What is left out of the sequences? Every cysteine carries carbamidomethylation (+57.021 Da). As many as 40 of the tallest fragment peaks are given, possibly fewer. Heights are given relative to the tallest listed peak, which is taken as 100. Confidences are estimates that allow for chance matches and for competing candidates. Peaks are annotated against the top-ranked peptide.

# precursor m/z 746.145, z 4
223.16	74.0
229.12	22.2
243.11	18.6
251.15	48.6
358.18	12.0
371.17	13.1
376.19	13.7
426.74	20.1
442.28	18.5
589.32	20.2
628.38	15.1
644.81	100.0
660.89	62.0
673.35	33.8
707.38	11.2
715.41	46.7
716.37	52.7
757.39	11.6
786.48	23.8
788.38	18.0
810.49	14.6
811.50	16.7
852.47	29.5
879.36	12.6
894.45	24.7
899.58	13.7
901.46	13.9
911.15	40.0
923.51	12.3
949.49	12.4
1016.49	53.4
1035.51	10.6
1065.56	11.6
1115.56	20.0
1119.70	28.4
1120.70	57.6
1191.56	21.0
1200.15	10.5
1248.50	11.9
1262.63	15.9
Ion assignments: 442.28 y4, 628.38 y6, 715.41 y7, 852.47 y8, 426.74 y8^2+, 923.51 y9, 1200.15 y24^2+, 911.15 y28^3+, 251.15 b2, 894.45 b18^2+, 1065.56 b22^2+, 589.32 y12-NH3^2+, 223.16 a2
Top hit: HIGSTSPLDNVRPAAVGDLSAAHSSVPLGR
Est. probability: 90%
Formula: C127H209N41O42; Calculated monoisotopic mass: 2980.5479 Da; Intensity explained: 35%; Source protein: Nidogen-2 (NID2, Q14112); Order taken from the database: H1-I2, G3-S6, P7-D18, L19-A21, S25-V26, P27-R30

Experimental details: This one is from Homo sapiens. Sample details: strain: OVISE; material: cultured cells; genotype: ARID1A mutant with tet-inducible wild-type ARID1A; treatment: vehicle (DMSO); time: 96 h; medium: RPMI 1640 with 10% fetal calf serum. Fragmentation method: HCD.